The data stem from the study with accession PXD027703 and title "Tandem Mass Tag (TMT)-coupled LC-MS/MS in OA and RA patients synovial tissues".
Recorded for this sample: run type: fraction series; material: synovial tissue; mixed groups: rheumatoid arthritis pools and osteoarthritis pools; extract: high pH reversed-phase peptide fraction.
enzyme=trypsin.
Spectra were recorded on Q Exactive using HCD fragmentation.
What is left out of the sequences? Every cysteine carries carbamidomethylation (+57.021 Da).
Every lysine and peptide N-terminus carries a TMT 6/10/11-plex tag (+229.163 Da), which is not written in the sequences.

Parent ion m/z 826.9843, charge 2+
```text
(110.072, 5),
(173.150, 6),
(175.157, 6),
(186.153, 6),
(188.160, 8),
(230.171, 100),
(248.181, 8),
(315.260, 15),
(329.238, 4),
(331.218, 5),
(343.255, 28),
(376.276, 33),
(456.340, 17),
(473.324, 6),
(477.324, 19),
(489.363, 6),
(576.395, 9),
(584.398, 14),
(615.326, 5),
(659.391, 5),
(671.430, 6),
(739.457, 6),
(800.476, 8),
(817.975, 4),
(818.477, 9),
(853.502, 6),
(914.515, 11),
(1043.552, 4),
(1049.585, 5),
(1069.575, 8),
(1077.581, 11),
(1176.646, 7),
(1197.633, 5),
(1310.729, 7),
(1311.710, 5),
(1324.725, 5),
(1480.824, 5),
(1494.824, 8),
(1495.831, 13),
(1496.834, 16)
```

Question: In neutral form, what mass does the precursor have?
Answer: With 1.00728 as the proton mass, (m/z − 1.00728) × 2 = 1651.954 Da.

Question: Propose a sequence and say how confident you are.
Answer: LLQSENYVTK (confidence 0.99)

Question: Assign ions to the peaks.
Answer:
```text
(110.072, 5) unknown,
(173.150, 6) unknown,
(175.157, 6) unknown,
(186.153, 6) unknown,
(188.160, 8) unknown,
(230.171, 100) tag ion,
(248.181, 8) unknown,
(315.260, 15) a1,
(329.238, 4) unknown,
(331.218, 5) unknown,
(343.255, 28) b1,
(376.276, 33) y1,
(456.340, 17) b2,
(473.324, 6) unknown,
(477.324, 19) y2,
(489.363, 6) unknown,
(576.395, 9) y3,
(584.398, 14) b3,
(615.326, 5) unknown,
(659.391, 5) unknown,
(671.430, 6) b4,
(739.457, 6) y4,
(800.476, 8) b5,
(817.975, 4) prec-18^2,
(818.477, 9) prec-17^2,
(853.502, 6) y5,
(914.515, 11) b6,
(1043.552, 4) unknown,
(1049.585, 5) a7,
(1069.575, 8) y7,
(1077.581, 11) b7,
(1176.646, 7) b8,
(1197.633, 5) y8,
(1310.729, 7) y9,
(1311.710, 5) unknown,
(1324.725, 5) unknown,
(1480.824, 5) unknown,
(1494.824, 8) unknown,
(1495.831, 13) unknown,
(1496.834, 16) unknown
```